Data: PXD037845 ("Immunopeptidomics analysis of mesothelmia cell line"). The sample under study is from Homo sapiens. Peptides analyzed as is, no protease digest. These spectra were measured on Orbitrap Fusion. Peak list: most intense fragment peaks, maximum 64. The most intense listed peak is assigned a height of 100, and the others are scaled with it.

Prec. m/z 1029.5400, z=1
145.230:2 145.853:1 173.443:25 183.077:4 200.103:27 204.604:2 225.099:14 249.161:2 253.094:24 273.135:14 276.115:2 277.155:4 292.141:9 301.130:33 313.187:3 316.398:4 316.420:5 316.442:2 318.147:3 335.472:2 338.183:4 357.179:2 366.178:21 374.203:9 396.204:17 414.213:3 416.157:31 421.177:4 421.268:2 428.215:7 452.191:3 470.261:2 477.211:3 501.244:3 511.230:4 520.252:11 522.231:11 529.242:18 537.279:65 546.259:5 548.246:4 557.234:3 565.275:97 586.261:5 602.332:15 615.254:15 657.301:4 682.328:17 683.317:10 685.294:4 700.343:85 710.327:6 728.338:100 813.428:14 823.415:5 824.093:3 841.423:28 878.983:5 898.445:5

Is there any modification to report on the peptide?
No modifications to list.

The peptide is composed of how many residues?
Residues: 9.

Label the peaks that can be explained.
602.332	y5
200.103	b2
313.187	b3
428.215	b4
565.275	b5
728.338	b6
841.423	b7
898.445	b8
548.246	b5-NH3
710.327	b6-H2O
823.415	b7-H2O
537.279	a5
700.343	a6
813.428	a7
357.179	int QID
366.178	int IDH
414.213	int HYL
416.157	int DHY
529.242	int IDHY

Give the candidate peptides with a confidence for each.
1) AQIDHYLGL [near certain, 99%]

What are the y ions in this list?
y5.

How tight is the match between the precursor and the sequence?
The calculated m/z is 1029.5364, so the error is +3.5 ppm.

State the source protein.
Reticulon-4 (RTN4, Q9NQC3), residues 1160 to 1168.